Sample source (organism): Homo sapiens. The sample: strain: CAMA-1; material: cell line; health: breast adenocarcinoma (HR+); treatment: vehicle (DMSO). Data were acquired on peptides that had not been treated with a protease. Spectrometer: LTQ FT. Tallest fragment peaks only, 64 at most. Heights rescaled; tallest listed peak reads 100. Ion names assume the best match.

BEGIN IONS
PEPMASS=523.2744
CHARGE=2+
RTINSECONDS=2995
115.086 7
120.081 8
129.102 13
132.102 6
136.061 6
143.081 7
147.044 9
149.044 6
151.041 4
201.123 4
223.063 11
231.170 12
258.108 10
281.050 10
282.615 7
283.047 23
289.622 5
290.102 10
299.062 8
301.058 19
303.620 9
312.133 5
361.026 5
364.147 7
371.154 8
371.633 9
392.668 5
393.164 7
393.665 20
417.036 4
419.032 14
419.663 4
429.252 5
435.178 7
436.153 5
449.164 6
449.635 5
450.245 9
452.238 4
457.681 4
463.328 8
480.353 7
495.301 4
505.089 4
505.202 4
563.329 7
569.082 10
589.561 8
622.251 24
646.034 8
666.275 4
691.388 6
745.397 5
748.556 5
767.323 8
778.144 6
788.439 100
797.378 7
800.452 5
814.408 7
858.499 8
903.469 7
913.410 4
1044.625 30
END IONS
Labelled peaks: y6 = 788.439, b3 = 258.108, y3 = 450.245, immonium F = 120.081, y4 = 563.329, a2 = 115.086, y7 = 903.469, b2 = 143.081, y5 = 691.388, int(PQIR) = 495.301, y7(2+) = 452.238
Match: AADPQIRQF, confident, 99%
Chemical formula: C46H72N14O14
Calculated mass: 1044.5352 Da
Error: -1.0 ppm
Matched intensity: 28%
Bond coverage: 5 of 8
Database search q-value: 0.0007
Protein match: Importin-4 (IPO4, Q8TEX9)
Location: 48-56
Neutral mass: 1044.534 Da